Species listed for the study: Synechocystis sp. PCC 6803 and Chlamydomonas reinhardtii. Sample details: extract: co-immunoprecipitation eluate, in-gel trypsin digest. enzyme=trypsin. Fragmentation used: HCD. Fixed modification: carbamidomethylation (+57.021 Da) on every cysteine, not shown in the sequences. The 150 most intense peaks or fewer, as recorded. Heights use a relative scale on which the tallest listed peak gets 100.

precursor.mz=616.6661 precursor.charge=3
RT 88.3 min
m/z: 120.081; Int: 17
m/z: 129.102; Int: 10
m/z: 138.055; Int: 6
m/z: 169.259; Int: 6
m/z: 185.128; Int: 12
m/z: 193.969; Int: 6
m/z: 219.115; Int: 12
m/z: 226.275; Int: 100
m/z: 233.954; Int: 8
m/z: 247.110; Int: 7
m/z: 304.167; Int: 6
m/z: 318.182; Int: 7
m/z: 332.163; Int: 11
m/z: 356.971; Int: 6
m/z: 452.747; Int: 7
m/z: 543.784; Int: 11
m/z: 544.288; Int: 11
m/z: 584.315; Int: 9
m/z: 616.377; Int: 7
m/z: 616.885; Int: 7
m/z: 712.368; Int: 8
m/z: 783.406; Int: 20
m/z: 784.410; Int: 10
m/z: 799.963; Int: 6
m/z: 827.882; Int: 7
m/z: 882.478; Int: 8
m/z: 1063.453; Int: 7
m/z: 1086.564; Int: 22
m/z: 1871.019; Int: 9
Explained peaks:
- 1086.56: y11+
- 783.41: y8+
- 120.08: immonium F
- 185.13: b2+
- 544.29: y11++ iso1
- 332.16: b3+
- 543.78: y11++
- 129.10: y1-H2O+
- 784.41: y8+ iso1
- 584.32: y6+
- 712.37: y7+
- 882.48: y9+
- 318.18: int VAF
- 304.17: a3+
Leading candidate: LAM(+15.99)VAFLGFVAQHAATGK
P(correct): 90%
Modified residues: oxidation on M3
Formula: C85H134N22O22S
Intensity explained: 45%
Measured neutral mass: 1846.976 Da
Order taken from the database: L1-A2, V4-L7, G8-F9, H13-K18